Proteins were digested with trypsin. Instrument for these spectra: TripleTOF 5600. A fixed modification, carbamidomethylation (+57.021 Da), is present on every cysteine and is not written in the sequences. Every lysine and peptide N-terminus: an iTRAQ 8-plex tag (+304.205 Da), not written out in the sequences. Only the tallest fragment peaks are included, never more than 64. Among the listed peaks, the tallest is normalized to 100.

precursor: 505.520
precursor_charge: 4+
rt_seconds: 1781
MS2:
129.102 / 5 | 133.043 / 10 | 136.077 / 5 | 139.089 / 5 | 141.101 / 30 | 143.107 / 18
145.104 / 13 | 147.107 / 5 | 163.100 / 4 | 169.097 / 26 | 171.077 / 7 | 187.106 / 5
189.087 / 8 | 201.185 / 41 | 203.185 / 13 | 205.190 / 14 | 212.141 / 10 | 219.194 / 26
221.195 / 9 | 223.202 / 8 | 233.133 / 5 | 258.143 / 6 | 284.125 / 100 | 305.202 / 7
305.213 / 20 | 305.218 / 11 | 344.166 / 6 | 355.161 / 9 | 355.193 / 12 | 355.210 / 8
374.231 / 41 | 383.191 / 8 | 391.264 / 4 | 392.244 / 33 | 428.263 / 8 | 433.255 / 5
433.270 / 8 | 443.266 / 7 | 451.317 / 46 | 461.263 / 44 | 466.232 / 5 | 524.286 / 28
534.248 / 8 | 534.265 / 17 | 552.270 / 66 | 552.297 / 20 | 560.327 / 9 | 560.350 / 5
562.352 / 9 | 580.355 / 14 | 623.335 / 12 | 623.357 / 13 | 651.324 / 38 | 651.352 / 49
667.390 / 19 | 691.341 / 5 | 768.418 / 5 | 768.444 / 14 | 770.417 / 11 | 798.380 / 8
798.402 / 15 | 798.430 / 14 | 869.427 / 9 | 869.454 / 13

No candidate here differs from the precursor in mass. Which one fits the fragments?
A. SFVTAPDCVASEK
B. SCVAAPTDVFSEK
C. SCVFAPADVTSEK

Candidate C.

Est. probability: 99%
Fragment assignments:
y1: 451.317
y2: 580.355
y3: 667.390
y4: 768.444
b1: 392.244
b2: 552.270
b3: 651.352
b4: 798.402
b5: 869.454
y2-H2O: 562.352
b2-H2O: 534.265
a2: 524.286
a3: 623.357
a4: 770.417
int PAD: 284.125
int APAD: 355.161
int PADV: 383.191
C(cam) immonium: 133.043
intact tag: 305.213